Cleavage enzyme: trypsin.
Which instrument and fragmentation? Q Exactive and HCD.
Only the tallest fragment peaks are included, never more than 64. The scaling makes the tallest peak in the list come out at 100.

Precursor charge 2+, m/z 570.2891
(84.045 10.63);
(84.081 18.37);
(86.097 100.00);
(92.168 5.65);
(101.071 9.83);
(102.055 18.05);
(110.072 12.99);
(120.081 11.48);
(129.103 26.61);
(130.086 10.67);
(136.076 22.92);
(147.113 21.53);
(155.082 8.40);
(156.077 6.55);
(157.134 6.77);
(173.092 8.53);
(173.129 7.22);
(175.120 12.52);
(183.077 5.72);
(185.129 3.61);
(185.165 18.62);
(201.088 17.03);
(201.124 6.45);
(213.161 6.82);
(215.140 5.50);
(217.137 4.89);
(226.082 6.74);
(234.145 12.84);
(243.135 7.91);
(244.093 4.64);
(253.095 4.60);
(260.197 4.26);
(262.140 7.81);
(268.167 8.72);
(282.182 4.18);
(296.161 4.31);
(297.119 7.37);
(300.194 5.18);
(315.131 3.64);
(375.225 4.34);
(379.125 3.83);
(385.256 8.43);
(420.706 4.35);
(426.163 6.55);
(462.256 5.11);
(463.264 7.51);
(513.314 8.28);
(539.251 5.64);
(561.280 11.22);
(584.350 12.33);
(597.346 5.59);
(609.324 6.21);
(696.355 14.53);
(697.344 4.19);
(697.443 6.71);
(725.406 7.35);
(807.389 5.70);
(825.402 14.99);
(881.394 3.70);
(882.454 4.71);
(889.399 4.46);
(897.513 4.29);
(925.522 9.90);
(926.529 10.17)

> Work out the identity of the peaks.
mz,ion
147.113,y1
234.145,y2
462.256,y4
609.324,y5
882.454,y8
129.103,y1-H2O
130.086,y1-NH3
296.161,y5-H2O^2
889.399,b8-NH3
101.071,a1
561.280,prec-H2O^2
84.045,Imm-E-H2O
84.081,Imm-K-NH3
86.097,Imm-L/I
102.055,Imm-E
120.081,Imm-F

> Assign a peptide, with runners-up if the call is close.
{"QESSVFLDSK": "very likely, 90%", "EAIEGTYIDK at M+1": "long shot, 5%"}

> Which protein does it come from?
Arf-GAP with coiled-coil, ANK repeat and PH domain-containing protein 2 (Acap2, Q6ZQK5), residues 585 to 594.

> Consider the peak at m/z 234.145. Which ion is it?
mz=234.145; ion=y2; description=the last 2 residues (SK), charge 1+